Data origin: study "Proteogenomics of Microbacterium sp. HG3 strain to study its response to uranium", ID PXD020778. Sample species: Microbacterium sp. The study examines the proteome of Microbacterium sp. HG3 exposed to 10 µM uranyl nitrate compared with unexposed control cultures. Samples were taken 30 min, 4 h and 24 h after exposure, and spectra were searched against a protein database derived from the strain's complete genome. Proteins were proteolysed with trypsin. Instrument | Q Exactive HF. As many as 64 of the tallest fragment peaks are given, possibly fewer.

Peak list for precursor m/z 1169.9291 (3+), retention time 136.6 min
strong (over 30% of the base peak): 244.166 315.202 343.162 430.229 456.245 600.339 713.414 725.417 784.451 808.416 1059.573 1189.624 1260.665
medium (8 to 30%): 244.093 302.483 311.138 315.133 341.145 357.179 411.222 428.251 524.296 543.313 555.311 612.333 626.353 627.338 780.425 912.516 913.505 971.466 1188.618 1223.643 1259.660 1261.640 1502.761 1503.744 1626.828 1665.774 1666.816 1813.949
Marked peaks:
244.093 → QD internal
244.166 → y2
311.138 → YF internal
315.202 → y3
341.145 → PQD internal
343.162 → b4
357.179 → GDAI internal
428.251 → a5
430.229 → y4
456.245 → b5
543.313 → y5
555.311 → b6
600.339 → y6
612.333 → b7
713.414 → y7
725.417 → b8
784.451 → y8
912.516 → y9
1059.573 → y10
1188.618 → y11
1223.643 → b13
1259.660 → y12
1260.665 → y12 isotope
1502.761 → y14
Best hit: VGDAIVGLPQDTGPLVYFYNEAEFQALGLDAPK
Match confidence: very strong, 99%
Other candidates: none
Mods: none
Theoretical neutral mass: 3506.7610 Da
Precursor error: +1.3 ppm
Explained intensity: 75%
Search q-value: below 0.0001
Precursor neutral mass: 3506.765 Da
Residues the ladder does not order: V1-A4, P9-G13, P14-Y19, N20-E21, P32-K33